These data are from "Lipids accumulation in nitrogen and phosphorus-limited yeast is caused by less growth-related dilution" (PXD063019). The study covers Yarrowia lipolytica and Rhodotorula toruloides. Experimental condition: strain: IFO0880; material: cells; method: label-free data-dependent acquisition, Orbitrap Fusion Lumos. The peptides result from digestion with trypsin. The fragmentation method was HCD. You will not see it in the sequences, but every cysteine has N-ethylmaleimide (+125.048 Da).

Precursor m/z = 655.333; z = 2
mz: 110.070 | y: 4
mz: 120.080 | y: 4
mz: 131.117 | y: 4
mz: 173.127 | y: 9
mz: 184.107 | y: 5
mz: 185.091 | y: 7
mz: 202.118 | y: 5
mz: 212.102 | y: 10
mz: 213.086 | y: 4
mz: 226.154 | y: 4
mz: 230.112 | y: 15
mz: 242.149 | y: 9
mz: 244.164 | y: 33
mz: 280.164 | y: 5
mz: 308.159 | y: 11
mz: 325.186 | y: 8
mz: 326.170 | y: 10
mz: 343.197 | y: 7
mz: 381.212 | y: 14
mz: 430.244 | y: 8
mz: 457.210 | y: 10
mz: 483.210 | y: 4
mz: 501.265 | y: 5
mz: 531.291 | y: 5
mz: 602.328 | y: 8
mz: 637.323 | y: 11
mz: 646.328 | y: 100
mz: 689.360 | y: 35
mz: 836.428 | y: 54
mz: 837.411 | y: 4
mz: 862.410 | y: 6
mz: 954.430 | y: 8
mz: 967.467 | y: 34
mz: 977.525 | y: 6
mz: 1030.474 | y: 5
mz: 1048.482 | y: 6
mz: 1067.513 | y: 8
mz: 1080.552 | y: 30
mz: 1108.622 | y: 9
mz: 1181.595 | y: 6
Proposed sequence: QTLMFSATWPK (firm)
Calculated monoisotopic mass: 1308.6536 Da; Intensity explained: 76%; Bond coverage: 9 of 10; Order not fixed by the main ion series: P10-K11
Peak assignments: 244.16 is y2, 430.24 is y3, 531.29 is y4, 602.33 is y5, 689.36 is y6, 836.43 is y7, 967.47 is y8, 1080.55 is y9, 1181.60 is y10, 230.11 is b2, 343.20 is b3, 226.15 is y2-H2O, 212.10 is b2-H2O, 213.09 is b2-NH3, 325.19 is b3-H2O, 326.17 is b3-NH3, 457.21 is b4-NH3, 862.41 is b8-H2O, 1048.48 is b9-H2O, 202.12 is a2, 646.33 is parent-H2O++, 120.08 is F immonium